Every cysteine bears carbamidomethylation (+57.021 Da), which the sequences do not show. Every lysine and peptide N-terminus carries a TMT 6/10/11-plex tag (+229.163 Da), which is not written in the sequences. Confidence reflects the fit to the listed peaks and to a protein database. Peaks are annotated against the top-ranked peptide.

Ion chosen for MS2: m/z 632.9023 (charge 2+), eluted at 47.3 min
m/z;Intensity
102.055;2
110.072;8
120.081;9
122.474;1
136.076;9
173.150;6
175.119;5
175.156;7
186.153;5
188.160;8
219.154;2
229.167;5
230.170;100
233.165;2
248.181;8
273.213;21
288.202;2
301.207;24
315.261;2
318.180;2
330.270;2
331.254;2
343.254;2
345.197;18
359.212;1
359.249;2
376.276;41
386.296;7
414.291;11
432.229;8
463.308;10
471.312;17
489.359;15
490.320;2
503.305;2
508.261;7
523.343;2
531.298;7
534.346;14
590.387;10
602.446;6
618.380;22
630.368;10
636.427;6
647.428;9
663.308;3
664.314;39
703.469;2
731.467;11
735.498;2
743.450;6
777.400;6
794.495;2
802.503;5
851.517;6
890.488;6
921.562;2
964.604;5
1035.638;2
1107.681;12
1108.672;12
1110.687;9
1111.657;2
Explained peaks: 376.276: y1 +K | 463.308: y2 +S | 534.346: y3 +A | 647.428: y4 +I | 794.495: y5 +F | 851.517: y6 +G | 964.604: y7 +L | 301.207: b1 +A | 414.291: b2 +L | 471.312: b3 +G | 618.380: b4 +F | 731.467: b5 +I | 802.503: b6 +A | 359.249: y1-NH3 | 273.213: a1 | 386.296: a2 | 590.387: a4 | 703.469: a5 | 318.180: int LGF | 120.081: Imm-F | 230.170: tag ion
Proposed peptides:
  ALGFIASK | confident
Mods: only the fixed ones; Chemical formula: C54[13C]8H103N11[15N]2O14; Calculated mass: 1263.7957 Da; Intensity explained: 55%; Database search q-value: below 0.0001; Precursor neutral mass: 1263.790 Da; Order taken from the database: none
Probably co-isolated: DSVVLFK/2 at m/z 633.39, with 432.229: b2 | 523.343: y2 | 531.298: b3 | 630.368: b4 | 636.427: y3 | 735.498: y4 | 743.450: b5

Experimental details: organism=Danio rerio. The proteins underwent trypsin digestion. Which instrument? Q Exactive.